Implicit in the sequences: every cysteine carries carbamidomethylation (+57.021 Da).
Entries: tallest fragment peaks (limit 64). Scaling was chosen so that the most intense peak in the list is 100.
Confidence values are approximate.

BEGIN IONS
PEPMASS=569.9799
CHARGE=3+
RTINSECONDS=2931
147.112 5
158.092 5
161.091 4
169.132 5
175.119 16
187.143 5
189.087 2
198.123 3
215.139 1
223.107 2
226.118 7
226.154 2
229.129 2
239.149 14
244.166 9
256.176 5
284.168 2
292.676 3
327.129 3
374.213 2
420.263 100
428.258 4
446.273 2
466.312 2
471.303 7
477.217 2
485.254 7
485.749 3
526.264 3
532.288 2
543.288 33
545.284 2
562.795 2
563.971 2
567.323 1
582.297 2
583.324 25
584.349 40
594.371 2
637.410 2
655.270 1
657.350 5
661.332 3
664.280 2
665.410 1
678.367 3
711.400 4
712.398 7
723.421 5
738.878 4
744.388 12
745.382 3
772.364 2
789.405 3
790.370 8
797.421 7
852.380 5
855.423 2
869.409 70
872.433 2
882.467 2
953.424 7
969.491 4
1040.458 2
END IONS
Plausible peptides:
1. LTGRDPNDVRPIQAR 99%
Precursor mass error: +0.1 ppm
Explained intensity: 71%
Cleavages seen: 7 of 14
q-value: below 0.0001
Species: Homo sapiens
Observed mass: 1706.918 Da
Labelled peaks:
  420.263 y7^2
  869.409 b8
  584.349 y5
  543.288 b5
  583.324 y10^2
  175.119 y1
  244.166 a3
  256.176 VR internal
  852.380 b8-NH3
  187.143 a2
  723.421 y6-NH3
  158.092 y1-NH3
  738.878 y13-NH3^2
  428.258 b4
  327.129 DPN internal
  789.405 y14-NH3^2
  526.264 b5-NH3
  292.676 y5^2
  284.168 y5-NH3^2
  582.297 PNDVR internal
  229.129 y2-NH3
  562.795 b10^2
  374.213 y3
  466.312 VRPI internal
  563.971 prec-H2O^3
  567.323 y5-NH3
  215.139 b2

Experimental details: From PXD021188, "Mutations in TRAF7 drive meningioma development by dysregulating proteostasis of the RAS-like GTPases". Species sampled: Homo sapiens. Sample conditions: material: primary meningeal cells; extract: tryptic digest, total proteome. Digestion: trypsin. Data were collected on Q Exactive HF.